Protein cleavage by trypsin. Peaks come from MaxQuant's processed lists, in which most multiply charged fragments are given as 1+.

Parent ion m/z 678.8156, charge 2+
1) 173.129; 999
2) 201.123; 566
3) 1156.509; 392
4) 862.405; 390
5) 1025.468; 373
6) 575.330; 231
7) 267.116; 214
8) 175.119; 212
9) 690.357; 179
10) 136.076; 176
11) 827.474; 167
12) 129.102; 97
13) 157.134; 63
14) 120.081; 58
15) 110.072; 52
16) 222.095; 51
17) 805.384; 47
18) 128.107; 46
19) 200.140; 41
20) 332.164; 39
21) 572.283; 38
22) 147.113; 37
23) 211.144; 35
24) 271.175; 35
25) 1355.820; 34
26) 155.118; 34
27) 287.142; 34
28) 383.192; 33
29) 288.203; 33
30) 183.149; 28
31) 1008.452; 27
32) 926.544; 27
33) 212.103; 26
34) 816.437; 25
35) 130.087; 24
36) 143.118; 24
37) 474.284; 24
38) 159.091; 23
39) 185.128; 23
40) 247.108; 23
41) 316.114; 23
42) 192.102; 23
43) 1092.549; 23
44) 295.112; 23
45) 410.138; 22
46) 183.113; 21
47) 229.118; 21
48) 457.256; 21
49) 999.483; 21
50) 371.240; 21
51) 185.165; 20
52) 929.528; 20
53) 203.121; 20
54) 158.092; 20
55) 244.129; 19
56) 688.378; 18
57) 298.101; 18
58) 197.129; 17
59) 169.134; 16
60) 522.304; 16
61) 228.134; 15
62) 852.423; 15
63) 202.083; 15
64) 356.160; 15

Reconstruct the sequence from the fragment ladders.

With a charge of 2+, the precursor at m/z 678.8156 amounts to 1355.617 Da as a neutral molecule.

Reading from the C-terminal end, the y series starts at water plus a proton (19.018):
y1 175.119: +156.101 = R
y2 288.203: +113.084 = L/I
y3 474.284: +186.081 = W
y4 575.330: +101.046 = T
y5 690.357: +115.027 = D
y6 805.384: +115.027 = D
y7 862.405: +57.021 = G
y8 1025.468: +163.063 = Y
y9 1156.509: +131.041 = M
From the last y ion up to MH+: 200.11 = a gap that fits L/I + S, or T + V (order open)

From a start of one proton (1.007), the b ions read from the N-terminal end:
b2 201.123: +200.116 = a gap that fits L/I + S, or T + V (order open)
b3 332.164: +131.041 = M

Putting the steps together: <200.116>MYGDDTWLR. This is not a full sequence. L is written for L/I.

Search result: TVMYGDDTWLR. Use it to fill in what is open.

200.116 = TV (calculated 200.116)
Total: 1355.618 Da calculated, 1355.617 Da from the precursor.

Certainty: 0.99
Labelled peaks: 136.076 -> imm Y, 158.092 -> y1-NH3, 159.091 -> imm W, 173.129 -> a2, 175.119 -> y1, 183.113 -> b2-H2O, 201.123 -> b2, 267.116 -> internal MY-CO, 271.175 -> y2-NH3, 288.203 -> y2, 295.112 -> internal MY, 332.164 -> b3, 457.256 -> y3-NH3, 474.284 -> y3, 575.330 -> y4, 690.357 -> y5, 805.384 -> y6, 862.405 -> y7, 1025.468 -> y8, 1156.509 -> y9